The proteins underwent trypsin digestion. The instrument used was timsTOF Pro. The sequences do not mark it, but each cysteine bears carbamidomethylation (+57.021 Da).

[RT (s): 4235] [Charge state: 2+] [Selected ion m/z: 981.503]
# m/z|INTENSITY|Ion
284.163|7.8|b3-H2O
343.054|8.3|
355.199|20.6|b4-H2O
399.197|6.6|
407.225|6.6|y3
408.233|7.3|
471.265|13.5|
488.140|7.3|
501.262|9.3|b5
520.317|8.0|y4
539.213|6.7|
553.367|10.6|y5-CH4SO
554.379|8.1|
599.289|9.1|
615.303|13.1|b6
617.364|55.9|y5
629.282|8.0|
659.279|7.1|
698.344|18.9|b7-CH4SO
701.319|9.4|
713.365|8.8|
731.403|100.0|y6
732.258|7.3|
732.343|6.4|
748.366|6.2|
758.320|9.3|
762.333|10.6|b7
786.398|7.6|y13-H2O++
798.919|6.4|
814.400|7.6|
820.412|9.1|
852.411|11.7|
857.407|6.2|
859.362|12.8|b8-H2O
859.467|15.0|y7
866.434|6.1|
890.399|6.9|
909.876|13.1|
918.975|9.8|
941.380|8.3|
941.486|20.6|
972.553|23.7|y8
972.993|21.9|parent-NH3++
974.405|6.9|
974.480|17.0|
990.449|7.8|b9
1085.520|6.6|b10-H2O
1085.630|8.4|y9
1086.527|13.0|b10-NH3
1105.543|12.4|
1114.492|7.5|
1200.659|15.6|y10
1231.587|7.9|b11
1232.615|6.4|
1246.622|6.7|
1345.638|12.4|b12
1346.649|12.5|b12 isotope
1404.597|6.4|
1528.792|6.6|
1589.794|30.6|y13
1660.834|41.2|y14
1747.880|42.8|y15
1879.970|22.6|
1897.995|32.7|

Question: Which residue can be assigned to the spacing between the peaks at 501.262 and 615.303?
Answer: The gap is 114.041, which matches asparagine (N), residue mass 114.043.

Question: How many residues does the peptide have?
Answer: 17 residues in total.

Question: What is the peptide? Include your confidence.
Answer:
  TISAQNM(+15.99)DILQNPLM(+15.99)IK: firm

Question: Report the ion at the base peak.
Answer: Assignment for m/z 731.403: y6, i.e. the last 6 residues (NPLMIK), charge 1+.